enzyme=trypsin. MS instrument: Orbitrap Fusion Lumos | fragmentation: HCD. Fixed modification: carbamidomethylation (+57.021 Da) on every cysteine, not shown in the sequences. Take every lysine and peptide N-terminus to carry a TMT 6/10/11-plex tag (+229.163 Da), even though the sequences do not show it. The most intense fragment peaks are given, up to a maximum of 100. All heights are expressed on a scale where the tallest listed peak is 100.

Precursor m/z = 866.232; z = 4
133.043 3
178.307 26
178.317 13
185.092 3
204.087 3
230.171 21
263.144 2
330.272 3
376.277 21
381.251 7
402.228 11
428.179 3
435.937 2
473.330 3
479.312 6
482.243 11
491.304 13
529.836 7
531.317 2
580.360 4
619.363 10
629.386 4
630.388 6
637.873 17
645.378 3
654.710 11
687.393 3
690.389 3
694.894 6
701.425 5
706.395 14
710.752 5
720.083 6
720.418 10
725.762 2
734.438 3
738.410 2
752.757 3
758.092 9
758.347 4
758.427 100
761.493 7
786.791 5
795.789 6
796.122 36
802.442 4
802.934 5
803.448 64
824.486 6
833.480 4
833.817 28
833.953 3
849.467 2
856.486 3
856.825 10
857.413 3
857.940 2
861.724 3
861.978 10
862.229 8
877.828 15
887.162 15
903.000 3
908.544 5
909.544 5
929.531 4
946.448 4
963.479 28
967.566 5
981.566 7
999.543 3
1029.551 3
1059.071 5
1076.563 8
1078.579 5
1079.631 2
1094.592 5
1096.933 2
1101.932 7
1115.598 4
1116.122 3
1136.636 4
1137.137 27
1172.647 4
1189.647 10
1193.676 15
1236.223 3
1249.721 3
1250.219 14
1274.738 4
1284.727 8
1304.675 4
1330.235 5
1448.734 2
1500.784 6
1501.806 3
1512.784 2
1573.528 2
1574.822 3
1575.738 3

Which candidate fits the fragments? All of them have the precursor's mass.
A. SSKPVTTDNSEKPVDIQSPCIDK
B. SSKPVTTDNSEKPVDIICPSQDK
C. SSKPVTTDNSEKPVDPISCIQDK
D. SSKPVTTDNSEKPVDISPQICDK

It's B: SSKPVTTDNSEKPVDIICPSQDK. Per candidate, the matched b and y ions number 27 for A, 37 for B, 25 for C and 27 for D.

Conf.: near certain, 99%
Assignments:
| m/z | ion |
|---|---|
| 376.277 | y1+ |
| 491.304 | y2+ |
| 619.363 | y3+ |
| 706.395 | y4+ |
| 803.448 | y5+ |
| 402.228 | y5++ |
| 963.479 | y6+ |
| 482.243 | y6++ |
| 1076.563 | y7+ |
| 1189.647 | y8+ |
| 1304.675 | y9+ |
| 1500.784 | y11+ |
| 929.531 | y12++ |
| 1094.592 | y15++ |
| 761.493 | b3+ |
| 381.251 | b3++ |
| 479.312 | b5++ |
| 529.836 | b6++ |
| 580.360 | b7++ |
| 1274.738 | b8+ |
| 637.873 | b8++ |
| 694.894 | b9++ |
| 738.410 | b10++ |
| 802.934 | b11++ |
| 981.566 | b12++ |
| 654.710 | b12+++ |
| 1079.631 | b14++ |
| 720.083 | b14+++ |
| 1137.137 | b15++ |
| 758.427 | b15+++ |
| 1193.676 | b16++ |
| 796.122 | b16+++ |
| 1250.219 | b17++ |
| 833.817 | b17+++ |
| 1330.235 | b18++ |
| 887.162 | b18+++ |
| 1029.551 | b22+++ |
| 946.448 | y6-NH3+ |
| 861.724 | prec-H2O++++ |
| 861.978 | prec-NH3++++ |
| 185.092 | internal PS |
| 428.179 | internal PSQD |
| 133.043 | imm C(cam) |
| 230.171 | whole tag |
| 720.418 | b14+++ 13C |
| 862.229 | prec-NH3++++ 13C |